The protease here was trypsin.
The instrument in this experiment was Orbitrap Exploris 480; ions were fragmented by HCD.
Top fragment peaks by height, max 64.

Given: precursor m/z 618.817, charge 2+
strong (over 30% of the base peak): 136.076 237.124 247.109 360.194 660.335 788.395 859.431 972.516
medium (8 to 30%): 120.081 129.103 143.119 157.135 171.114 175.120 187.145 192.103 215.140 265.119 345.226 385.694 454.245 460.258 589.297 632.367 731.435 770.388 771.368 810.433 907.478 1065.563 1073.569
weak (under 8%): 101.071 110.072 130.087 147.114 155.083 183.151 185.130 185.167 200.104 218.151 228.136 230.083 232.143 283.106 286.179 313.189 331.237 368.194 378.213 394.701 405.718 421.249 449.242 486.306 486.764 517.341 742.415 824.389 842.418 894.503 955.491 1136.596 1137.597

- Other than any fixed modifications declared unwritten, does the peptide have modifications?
  No, none.

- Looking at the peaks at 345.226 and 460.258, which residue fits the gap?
  Peak-to-peak difference 115.032; matches aspartate (D), residue mass 115.027.

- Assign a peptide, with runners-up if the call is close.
  YTLAQAEDLGR, 99%

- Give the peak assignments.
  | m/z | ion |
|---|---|
| 101.071 | immonium Q |
| 136.076 | immonium Y |
| 143.119 | int(LG-28) |
| 157.135 | int(LA-28) |
| 171.114 | int(LG) |
| 175.120 | y1 |
| 185.130 | int(LA) |
| 187.145 | int(TL-28) |
| 200.104 | int(AQ) |
| 215.140 | int(TL) |
| 232.143 | y2 |
| 237.124 | a2 |
| 247.109 | b2-18 |
| 265.119 | b2 |
| 286.179 | int(TLA) |
| 313.189 | int(LAQ) |
| 345.226 | y3 |
| 360.194 | b3-18 |
| 385.694 | y7-18^2 |
| 394.701 | y7^2 |
| 421.249 | a4 |
| 449.242 | b4 |
| 460.258 | y4 |
| 486.764 | y9^2 |
| 589.297 | y5 |
| 660.335 | y6 |
| 770.388 | y7-18 |
| 771.368 | y7-17 |
| 788.395 | y7 |
| 859.431 | y8 |
| 955.491 | y9-17 |
| 972.516 | y9 |
| 1073.569 | y10 |

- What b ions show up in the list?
  b2 and b4.